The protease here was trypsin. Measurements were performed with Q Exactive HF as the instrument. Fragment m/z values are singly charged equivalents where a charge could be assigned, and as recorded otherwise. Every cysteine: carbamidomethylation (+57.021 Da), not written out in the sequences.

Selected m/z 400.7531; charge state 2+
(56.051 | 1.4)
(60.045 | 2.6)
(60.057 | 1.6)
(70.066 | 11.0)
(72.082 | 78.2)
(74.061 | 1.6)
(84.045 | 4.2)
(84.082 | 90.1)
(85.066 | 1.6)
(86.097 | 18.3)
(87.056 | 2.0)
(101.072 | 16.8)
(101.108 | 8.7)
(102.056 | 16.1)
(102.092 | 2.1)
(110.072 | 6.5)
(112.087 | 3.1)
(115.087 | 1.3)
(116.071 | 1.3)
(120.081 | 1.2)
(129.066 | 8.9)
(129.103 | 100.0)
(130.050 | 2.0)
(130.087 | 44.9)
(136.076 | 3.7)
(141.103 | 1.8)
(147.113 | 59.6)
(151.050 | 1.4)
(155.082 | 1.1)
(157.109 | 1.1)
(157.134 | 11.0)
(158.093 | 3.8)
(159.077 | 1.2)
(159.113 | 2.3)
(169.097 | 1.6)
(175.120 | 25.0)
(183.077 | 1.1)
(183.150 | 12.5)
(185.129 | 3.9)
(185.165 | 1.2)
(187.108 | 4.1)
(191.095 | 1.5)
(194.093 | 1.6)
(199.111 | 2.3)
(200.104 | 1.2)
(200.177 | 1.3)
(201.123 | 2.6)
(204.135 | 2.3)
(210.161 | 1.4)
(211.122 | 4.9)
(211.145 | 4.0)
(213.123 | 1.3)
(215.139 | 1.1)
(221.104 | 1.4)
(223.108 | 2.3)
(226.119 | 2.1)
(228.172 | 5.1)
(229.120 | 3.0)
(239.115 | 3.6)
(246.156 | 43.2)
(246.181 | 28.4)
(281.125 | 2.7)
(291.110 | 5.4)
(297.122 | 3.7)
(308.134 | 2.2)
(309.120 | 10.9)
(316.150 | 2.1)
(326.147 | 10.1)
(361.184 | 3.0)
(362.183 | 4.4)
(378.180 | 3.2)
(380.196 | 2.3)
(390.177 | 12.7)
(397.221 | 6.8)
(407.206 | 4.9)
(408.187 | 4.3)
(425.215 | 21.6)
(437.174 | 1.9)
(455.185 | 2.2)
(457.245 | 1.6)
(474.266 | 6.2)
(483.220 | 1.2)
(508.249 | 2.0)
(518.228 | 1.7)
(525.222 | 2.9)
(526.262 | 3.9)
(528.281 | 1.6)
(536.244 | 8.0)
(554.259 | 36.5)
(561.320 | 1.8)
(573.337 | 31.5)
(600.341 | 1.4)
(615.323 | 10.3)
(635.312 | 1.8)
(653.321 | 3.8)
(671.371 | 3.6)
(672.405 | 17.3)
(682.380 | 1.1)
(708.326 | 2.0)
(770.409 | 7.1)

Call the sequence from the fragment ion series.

The precursor has m/z 400.7531 and charge 2+, which gives a neutral mass of 799.492 Da.

Beginning at water plus a proton (19.018), read the y ions from the C-terminus:
y1 175.120: +156.102 = R
y2 246.156: +71.036 = A
y3 361.184: +115.028 = D
y4 474.266: +113.082 = L/I
y5 573.337: +99.071 = V
y6 672.405: +99.068 = V
From the end of the y ladder to the whole peptide (MH+): 128.09 = K

Matched to KVVLDAR, 799.492 Da calc. The steps do not tell L from I, so the letters chosen there are not shown by the ladders.

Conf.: high
Identified fragments: 72.082 = imm. V; 84.082 = imm. K-NH3; 86.097 = imm. L/I; 101.108 = a1; 112.087 = imm. R-NH3; 157.109 = y1-H2O; 158.093 = y1-NH3; 175.120 = y1; 200.177 = a2; 210.161 = b2-H2O; 211.145 = b2-NH3; 228.172 = b2; 246.156 = y2; 361.184 = y3; 457.245 = y4-NH3; 474.266 = y4; 573.337 = y5; 672.405 = y6